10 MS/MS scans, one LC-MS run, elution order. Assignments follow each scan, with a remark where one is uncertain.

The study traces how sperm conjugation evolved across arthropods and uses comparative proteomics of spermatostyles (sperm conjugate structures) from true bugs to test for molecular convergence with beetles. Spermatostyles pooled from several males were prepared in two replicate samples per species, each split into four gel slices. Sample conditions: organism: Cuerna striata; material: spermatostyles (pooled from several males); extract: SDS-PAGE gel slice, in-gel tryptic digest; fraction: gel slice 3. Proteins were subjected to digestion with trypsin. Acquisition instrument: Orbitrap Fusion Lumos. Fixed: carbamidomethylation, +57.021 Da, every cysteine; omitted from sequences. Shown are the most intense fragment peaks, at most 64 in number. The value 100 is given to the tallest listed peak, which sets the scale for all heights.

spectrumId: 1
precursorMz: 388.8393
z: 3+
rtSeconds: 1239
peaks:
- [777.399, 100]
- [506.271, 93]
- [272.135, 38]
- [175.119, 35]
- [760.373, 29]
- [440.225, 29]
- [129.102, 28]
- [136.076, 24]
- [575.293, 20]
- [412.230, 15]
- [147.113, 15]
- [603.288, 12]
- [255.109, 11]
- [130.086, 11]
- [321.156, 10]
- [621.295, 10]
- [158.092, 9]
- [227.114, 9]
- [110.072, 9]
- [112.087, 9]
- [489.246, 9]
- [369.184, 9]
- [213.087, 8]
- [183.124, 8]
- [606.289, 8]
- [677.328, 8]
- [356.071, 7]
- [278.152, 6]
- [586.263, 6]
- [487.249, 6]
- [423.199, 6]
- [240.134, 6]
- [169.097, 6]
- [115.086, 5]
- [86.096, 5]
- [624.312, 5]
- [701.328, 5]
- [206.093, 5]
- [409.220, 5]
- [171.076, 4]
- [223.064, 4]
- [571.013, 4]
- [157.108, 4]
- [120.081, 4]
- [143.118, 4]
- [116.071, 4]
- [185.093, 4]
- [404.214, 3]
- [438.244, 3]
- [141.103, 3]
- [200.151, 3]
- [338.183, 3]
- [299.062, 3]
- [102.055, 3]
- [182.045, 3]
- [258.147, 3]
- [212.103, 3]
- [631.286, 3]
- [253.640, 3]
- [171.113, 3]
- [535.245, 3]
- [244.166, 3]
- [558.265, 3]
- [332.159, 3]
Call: TDM[+15.9949]IHM[+15.9949]AGEK (60%); something else (40%)
Interpreted peaks: 86.10 [imm(L/I)] | 102.06 [imm(E)] | 110.07 [imm(H)] | 129.10 [y1-18] | 130.09 [y1-17] | 147.11 [y1] | 258.15 [y2-18] | 404.21 [y4] | 487.25 [y5-64] | 624.31 [y6-64]

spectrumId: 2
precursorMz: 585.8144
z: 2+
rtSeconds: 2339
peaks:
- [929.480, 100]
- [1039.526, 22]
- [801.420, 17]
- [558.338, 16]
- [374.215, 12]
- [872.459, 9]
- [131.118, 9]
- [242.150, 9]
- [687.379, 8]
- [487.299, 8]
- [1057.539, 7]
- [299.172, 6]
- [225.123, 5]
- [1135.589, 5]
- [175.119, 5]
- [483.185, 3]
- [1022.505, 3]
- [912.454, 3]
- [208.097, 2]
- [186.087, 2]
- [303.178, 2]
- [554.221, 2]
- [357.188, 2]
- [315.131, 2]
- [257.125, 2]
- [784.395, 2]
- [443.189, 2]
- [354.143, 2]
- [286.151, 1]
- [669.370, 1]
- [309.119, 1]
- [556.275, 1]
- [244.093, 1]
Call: IQGANEAIAQR (99%)
Interpreted peaks: 175.12 [y1] | 186.09 [int QG] | 225.12 [b2-17] | 242.15 [b2] | 244.09 [int NE] | 257.13 [int QGA] | 286.15 [y2-17] | 299.17 [b3] | 303.18 [y2] | 315.13 [int ANE] | 357.19 [y3-17] | 374.22 [y3] | 487.30 [y4] | 558.34 [y5] | 669.37 [y6-18] | 687.38 [y6] | 784.40 [y7-17] | 801.42 [y7] | 872.46 [y8] | 912.45 [y9-17] | 929.48 [y9] | 1039.53 [y10-18] | 1057.54 [y10]

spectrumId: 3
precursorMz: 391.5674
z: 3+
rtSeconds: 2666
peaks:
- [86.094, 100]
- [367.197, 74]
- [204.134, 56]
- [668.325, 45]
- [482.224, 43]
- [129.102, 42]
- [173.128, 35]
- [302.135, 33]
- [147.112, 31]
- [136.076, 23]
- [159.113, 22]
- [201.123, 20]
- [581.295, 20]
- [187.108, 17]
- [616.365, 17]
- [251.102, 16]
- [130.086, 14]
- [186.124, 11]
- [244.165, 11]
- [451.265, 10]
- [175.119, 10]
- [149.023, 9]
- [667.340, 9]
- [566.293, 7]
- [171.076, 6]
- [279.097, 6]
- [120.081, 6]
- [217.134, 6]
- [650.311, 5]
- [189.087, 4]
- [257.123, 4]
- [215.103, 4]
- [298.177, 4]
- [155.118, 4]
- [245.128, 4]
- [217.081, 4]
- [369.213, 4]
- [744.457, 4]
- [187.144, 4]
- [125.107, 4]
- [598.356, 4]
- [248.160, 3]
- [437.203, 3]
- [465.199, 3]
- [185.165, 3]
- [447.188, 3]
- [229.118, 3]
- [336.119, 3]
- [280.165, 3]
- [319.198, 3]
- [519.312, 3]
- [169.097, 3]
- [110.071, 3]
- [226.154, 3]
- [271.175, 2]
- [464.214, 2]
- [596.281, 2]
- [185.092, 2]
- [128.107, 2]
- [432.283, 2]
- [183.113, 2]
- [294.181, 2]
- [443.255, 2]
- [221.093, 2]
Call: TDIVKPSLATK (99%)
Interpreted peaks: 86.09 [imm(L/I)] | 129.10 [y1-18] | 130.09 [y1-17] | 147.11 [y1] | 189.09 [a2] | 217.08 [b2] | 248.16 [y2] | 280.17 [int PSL-18] | 298.18 [int PSL] | 319.20 [y3] | 369.21 [int PSLA] | 432.28 [y4] | 519.31 [y5] | 598.36 [y6-18] | 616.37 [y6] | 744.46 [y7]

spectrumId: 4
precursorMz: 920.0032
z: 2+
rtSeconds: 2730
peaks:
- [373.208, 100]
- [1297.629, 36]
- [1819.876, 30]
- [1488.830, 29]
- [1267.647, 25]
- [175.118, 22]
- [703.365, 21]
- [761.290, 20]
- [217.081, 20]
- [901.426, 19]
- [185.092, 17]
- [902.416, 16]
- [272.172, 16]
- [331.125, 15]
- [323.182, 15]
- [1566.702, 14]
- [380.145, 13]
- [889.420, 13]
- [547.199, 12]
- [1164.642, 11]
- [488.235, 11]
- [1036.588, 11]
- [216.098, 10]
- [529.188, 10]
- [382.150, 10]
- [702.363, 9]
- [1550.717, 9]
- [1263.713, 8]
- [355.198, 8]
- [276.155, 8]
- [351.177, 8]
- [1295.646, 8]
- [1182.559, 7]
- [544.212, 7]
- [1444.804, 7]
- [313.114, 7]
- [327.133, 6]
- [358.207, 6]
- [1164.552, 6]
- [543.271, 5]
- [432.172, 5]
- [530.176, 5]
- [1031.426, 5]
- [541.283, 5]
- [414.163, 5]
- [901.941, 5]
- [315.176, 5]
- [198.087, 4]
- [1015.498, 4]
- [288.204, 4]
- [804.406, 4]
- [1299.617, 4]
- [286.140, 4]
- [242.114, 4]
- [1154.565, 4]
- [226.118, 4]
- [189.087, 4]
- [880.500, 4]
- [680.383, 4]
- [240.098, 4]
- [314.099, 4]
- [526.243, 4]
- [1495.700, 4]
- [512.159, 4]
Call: VGGHPQVQGVVTPHGTIR (90%)
Interpreted peaks: 175.12 [y1] | 288.20 [y2] | 323.18 [a4] | 351.18 [b4] | 680.38 [y6] | 880.50 [y8] | 1036.59 [y10] | 1164.64 [y11] | 1263.71 [y12] | 1488.83 [y14]

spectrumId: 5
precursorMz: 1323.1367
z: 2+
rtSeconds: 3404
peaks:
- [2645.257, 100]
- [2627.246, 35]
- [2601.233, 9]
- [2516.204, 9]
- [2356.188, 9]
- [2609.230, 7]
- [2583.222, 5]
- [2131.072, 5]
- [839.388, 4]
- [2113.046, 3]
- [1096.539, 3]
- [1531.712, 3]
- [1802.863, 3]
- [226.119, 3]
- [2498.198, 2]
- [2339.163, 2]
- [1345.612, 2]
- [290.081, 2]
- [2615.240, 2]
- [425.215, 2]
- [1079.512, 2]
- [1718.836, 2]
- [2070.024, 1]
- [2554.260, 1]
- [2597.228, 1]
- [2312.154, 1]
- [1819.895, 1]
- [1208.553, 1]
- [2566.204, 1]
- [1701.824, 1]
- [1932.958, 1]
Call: ECPQPTITGISVHETRPTSEYSR (90%)
Interpreted peaks: 290.08 [b2] | 425.22 [y3] | 839.39 [y7] | 1079.51 [b10-18] | 1096.54 [y9] | 1208.55 [y10-17] | 1345.61 [y11-17] | 1531.71 [b14-18] | 1701.82 [y15-17] | 1718.84 [y15] | 1802.86 [y16-17] | 1819.90 [y16] | 1932.96 [y17] | 2113.05 [y19-18] | 2131.07 [y19] | 2339.16 [y21-17] | 2356.19 [y21] | 2498.20 [y22-18] | 2516.20 [y22] | 2645.26 [parent]

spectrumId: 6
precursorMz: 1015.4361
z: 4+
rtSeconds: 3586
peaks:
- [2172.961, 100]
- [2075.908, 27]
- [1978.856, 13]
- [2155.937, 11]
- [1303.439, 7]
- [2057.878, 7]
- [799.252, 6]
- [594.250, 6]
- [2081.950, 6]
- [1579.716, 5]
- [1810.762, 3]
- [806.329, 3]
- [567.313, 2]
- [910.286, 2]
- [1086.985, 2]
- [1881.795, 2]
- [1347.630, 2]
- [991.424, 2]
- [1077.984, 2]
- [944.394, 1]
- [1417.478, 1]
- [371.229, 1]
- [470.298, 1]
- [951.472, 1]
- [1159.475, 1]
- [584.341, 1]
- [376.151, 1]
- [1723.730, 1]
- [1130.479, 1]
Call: KLEVNPYDEPCECHDPPPASSCESLANRPDVCCR (90%)
Interpreted peaks: 371.23 [b3] | 376.15 [int PYD] | 470.30 [b4] | 567.31 [b5-17] | 584.34 [b5] | 594.25 [y4] | 799.25 [int PCECHD] | 806.33 [y6] | 1077.98 [y19-18(2+)] | 1086.99 [y19(2+)] | 1130.48 [y9-17] | 1347.63 [y11] | 1723.73 [y14] | 1810.76 [y15] | 1881.80 [y16] | 1978.86 [y17] | 2075.91 [y18] | 2155.94 [y19-17] | 2172.96 [y19]

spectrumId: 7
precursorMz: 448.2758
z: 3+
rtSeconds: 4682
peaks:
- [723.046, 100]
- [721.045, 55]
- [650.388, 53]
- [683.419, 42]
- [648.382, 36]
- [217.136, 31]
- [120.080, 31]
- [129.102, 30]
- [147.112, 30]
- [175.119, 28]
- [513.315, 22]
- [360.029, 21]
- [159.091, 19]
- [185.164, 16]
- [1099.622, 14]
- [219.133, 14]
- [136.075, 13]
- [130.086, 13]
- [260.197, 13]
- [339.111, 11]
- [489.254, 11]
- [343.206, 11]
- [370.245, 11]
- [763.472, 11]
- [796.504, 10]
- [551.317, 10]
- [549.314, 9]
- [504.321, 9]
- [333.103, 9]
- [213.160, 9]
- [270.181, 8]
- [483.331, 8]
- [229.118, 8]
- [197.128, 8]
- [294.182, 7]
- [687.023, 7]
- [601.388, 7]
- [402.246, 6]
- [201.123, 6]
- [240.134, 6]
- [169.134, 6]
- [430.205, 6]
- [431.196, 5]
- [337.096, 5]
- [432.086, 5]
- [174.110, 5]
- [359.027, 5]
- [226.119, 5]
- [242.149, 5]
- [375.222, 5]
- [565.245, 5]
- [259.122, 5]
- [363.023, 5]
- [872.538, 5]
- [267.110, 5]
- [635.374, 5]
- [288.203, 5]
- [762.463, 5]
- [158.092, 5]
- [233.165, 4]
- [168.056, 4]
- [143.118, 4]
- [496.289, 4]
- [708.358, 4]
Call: KQLIQEVMLLK (90%)
Interpreted peaks: 120.08 [b2-18(2+)] | 129.10 [y1-18] | 130.09 [y1-17] | 147.11 [y1] | 233.17 [b4-18(2+)] | 240.13 [b2-17] | 260.20 [y2] | 370.25 [b3] | 483.33 [b4] | 504.32 [y4]

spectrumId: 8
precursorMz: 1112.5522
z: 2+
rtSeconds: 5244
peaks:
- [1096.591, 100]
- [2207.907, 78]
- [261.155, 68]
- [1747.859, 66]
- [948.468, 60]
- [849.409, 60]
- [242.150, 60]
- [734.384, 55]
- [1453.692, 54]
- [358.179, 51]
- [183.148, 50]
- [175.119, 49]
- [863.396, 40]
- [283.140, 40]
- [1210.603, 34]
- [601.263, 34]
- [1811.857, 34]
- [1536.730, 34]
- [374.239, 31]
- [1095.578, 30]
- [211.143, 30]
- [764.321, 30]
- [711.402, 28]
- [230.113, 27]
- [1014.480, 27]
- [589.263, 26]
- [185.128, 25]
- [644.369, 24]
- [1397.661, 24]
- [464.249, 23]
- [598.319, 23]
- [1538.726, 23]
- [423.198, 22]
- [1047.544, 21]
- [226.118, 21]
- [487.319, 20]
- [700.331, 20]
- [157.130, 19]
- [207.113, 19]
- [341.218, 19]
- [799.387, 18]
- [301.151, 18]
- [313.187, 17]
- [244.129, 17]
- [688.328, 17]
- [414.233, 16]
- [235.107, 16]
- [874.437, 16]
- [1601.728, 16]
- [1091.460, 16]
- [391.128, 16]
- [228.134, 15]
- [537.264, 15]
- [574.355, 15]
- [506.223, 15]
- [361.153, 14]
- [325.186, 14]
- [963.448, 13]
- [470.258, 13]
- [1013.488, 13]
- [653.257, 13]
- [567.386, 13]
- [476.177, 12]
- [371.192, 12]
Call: AIGATPIM[+15.9949]GGEYVVDCSLINK (99%)
Interpreted peaks: 185.13 [b2] | 230.11 [int GAT] | 242.15 [b3] | 244.13 [y2-17] | 261.16 [y2] | 313.19 [b4] | 341.22 [int LIN] | 358.18 [int PIM[+15.9949]] | 361.15 [int CSL] | 374.24 [y3] | 391.13 [int M[+15.9949]GGE] | 414.23 [b5] | 476.18 [int DCSL] | 487.32 [y4] | 574.36 [y5] | 601.26 [int PIM[+15.9949]GGE] | 734.38 [y6] | 849.41 [y7] | 948.47 [y8] | 1014.48 [b11] | 1047.54 [y9] | 1210.60 [y10] | 1453.69 [y13] | 1536.73 [y14-64]

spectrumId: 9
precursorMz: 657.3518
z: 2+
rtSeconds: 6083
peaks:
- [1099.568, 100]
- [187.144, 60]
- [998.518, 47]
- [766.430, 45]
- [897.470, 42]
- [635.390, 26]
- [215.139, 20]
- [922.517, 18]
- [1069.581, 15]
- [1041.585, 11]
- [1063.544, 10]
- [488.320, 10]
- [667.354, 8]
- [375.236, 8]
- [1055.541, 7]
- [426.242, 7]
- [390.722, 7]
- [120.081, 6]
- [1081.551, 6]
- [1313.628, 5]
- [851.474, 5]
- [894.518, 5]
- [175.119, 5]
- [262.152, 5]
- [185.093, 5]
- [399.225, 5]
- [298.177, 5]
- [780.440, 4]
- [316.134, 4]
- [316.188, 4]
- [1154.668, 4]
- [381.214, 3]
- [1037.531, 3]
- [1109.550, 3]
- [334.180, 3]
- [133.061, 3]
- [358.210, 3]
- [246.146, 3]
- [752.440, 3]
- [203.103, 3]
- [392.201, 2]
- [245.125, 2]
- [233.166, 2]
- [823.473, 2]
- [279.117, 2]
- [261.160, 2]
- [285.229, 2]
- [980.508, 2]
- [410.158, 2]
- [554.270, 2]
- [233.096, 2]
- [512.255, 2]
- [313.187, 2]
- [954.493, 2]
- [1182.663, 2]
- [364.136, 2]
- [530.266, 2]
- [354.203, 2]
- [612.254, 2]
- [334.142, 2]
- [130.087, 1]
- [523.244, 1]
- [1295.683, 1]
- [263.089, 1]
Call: TLTTMMFILSR (99%)
Interpreted peaks: 120.08 [imm(F)] | 175.12 [y1] | 185.09 [int TT-18] | 187.14 [a2] | 203.10 [int TT] | 215.14 [b2] | 233.10 [int TM] | 233.17 [int FI-28] | 245.13 [y2-17] | 261.16 [int FI] | 262.15 [y2] | 263.09 [int MM] | 279.12 [int MF] | 298.18 [b3-18] | 316.13 [int TTM-18] | 316.19 [b3] | 334.14 [int TTM] | 358.21 [y3-17] | 364.14 [int TMM] | 375.24 [y3] | 392.20 [int MFI] | 399.23 [b4-18] | 410.16 [int MMF] | 488.32 [y4] | 523.24 [int MMFI] | 530.27 [b5-18] | 635.39 [y5] | 766.43 [y6] | 897.47 [y7] | 980.51 [y8-18] | 998.52 [y8] | 1081.55 [y9-18] | 1099.57 [y9]

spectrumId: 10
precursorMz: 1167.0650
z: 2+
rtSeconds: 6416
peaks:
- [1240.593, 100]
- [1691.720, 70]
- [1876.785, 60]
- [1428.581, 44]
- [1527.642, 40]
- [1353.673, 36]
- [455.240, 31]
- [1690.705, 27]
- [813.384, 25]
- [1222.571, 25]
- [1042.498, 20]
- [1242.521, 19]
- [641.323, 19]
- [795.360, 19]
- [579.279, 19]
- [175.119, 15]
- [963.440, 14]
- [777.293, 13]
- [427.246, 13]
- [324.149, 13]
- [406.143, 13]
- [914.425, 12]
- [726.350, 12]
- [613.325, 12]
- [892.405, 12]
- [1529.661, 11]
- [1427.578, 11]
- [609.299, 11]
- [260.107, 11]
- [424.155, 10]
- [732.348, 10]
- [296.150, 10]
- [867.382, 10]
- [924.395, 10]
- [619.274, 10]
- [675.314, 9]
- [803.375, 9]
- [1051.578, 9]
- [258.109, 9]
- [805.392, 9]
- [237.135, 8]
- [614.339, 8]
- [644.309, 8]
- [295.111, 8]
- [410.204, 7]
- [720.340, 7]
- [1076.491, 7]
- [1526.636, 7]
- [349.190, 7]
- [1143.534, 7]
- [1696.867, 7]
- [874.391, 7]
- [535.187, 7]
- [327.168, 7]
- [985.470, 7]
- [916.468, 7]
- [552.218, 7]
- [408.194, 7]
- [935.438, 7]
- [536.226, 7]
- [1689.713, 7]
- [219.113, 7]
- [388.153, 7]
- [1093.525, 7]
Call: LAMQEFM[+15.9949]ILPTGATSFTEAMK (98%)
Interpreted peaks: 327.17 [int PTGA] | 349.19 [y3] | 406.14 [int EFM[+15.9949]-18] | 408.19 [int FM[+15.9949]I] | 424.16 [int EFM[+15.9949]] | 579.28 [y5] | 720.34 [b6] | 726.35 [y6] | 795.36 [y7-18] | 803.38 [b7-64] | 813.38 [y7] | 867.38 [b7] | 914.43 [y8] | 963.44 [b8-17] | 985.47 [y9] | 1042.50 [y10] | 1093.53 [b9] | 1143.53 [y11] | 1222.57 [y12-18] | 1240.59 [y12] | 1353.67 [y13] | 1696.87 [y16-64]
Probable second peptide in the scan: AFVHWYVGEGMEEGEFSEAR (2+), giving 175.12 [y1] | 219.11 [b2] | 455.24 [b4] | 609.30 [y5] | 641.32 [b5] | 1427.58 [y13] | 1526.64 [y14] | 1689.71 [y15]